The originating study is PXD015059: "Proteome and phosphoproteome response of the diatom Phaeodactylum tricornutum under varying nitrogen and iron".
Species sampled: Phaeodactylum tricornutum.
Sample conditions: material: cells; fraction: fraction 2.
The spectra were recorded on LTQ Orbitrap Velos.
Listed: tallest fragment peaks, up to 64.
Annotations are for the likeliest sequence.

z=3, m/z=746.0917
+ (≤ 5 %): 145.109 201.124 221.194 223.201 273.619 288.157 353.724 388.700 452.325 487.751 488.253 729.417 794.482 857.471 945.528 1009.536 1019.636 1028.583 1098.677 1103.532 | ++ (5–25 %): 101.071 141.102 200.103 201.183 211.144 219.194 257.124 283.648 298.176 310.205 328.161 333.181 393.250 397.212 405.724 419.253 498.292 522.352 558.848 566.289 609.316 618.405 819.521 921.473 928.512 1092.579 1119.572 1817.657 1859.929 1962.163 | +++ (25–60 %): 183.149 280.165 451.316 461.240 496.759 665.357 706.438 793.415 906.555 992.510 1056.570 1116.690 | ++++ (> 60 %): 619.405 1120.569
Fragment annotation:
| m/z | ion |
|---|---|
| 451.32 | y1 +K(+304.21) |
| 522.35 | y2 +A |
| 619.41 | y3 +P |
| 310.21 | y3^2 |
| 706.44 | y4 +S |
| 353.72 | y4^2 |
| 819.52 | y5 +L |
| 906.56 | y6 +S |
| 1019.64 | y7 +I |
| 1116.69 | y8 +P |
| 558.85 | y8^2 |
| 419.25 | b1 +(+304.21)-N |
| 566.29 | b2 +M(+15.99) |
| 665.36 | b3 +V |
| 793.42 | b4 +Q |
| 921.47 | b5 +Q |
| 992.51 | b6 +A |
| 1120.57 | b7 +Q |
| 1098.68 | y8-H2O |
| 729.42 | b4-CH4SO |
| 857.47 | b5-CH4SO |
| 928.51 | b6-CH4SO |
| 1056.57 | b7-CH4SO |
| 1103.53 | b7-NH3 |
| 1092.58 | a7 |
| 183.15 | internal PI-CO |
| 200.10 | internal QA |
| 201.12 | internal IS |
| 211.14 | internal PI |
| 257.12 | internal QQ |
| 280.17 | internal PIS-H2O |
| 288.16 | internal SLS |
| 298.18 | internal PIS |
| 328.16 | internal QQA |
| 498.29 | internal PISLS |
| 101.07 | imm Q |
| 452.33 | y1 iso1 |
What it could be:
1. (+304.21)-NM(+15.99)VQQAQPISLSPAK(+304.21)	99%
Bonds covered: 14 of 14
Precursor neutral mass: 2235.253 Da
Residues whose order the peaks leave open: none